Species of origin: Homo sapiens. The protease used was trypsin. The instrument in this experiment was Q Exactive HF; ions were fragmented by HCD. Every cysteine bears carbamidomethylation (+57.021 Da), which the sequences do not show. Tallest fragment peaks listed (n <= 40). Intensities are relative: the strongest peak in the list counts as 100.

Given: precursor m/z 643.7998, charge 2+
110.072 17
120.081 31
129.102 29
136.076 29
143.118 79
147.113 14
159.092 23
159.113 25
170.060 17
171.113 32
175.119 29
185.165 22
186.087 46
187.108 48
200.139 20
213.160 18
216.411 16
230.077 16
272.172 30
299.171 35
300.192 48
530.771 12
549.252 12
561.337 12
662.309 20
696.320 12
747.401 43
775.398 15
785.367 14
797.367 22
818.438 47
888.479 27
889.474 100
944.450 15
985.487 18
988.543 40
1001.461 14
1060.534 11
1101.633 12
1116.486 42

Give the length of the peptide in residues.
A total of 12 residues.

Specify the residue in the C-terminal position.
That is lysine (K).

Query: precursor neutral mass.
(m/z − 1.00728) × 2 = 1285.585 Da.

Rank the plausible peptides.
AVDGFTFTEGDK
Est. probability: 99%

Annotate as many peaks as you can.
120.08 is F immonium, 129.10 is y1-H2O, 143.12 is a2, 147.11 is y1, 171.11 is b2, 549.25 is y5, 696.32 is y6, 797.37 is y7, 1001.46 is y9, 1116.49 is y10
Probably co-isolated: SVLVAAGETATLR [z=2] - 175.12 is y1, 187.11 is b2, 300.19 is b3, 561.34 is y5, 747.40 is y7, 818.44 is y8, 889.47 is y9, 988.54 is y10, 1101.63 is y11